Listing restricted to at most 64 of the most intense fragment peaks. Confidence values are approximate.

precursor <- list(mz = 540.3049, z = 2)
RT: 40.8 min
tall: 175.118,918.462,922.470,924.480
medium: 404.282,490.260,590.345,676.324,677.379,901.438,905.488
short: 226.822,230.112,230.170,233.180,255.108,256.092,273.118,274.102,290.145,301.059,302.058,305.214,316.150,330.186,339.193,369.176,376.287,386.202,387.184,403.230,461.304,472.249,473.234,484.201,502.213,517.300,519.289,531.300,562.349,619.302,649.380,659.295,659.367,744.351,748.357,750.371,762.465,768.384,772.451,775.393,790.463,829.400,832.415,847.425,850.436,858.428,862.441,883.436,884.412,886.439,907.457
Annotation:
* 175.118 = y1
* 256.092 = int GES-H2O
* 273.118 = y2-NH3
* 274.102 = int GES
* 290.145 = y2
* 305.214 = whole tag
* 316.150 = int SLD
* 376.287 = a1
* 386.202 = y3-NH3
* 387.184 = int GESL
* 403.230 = y3
* 404.282 = b1
* 461.304 = b2
* 472.249 = y4-H2O
* 473.234 = y4-NH3
* 490.260 = y4
* 531.300 = precursor-H2O(2+)
* 562.349 = a3
* 590.345 = b3
* 619.302 = y5
* 649.380 = a4
* 659.295 = y6-NH3
* 659.367 = b4-H2O
* 676.324 = y6
* 677.379 = b4
* 762.465 = a5
* 772.451 = b5-H2O
* 790.463 = b5
* 905.488 = b6
Top candidate: (tmtpro)-VGESLDR
Chance of being right: 0.99
PTMs: a TMTpro tag on the N-terminus | Calculated monoisotopic mass: 1078.5943 Da | Mass error: +0.9 ppm | Matched intensity: 44% | Backbone bonds with an ion: 6 of 6 | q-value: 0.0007 | Residues whose order the peaks leave open: none

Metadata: Proteolytic enzyme: trypsin. Spectra were acquired on Orbitrap Fusion Lumos.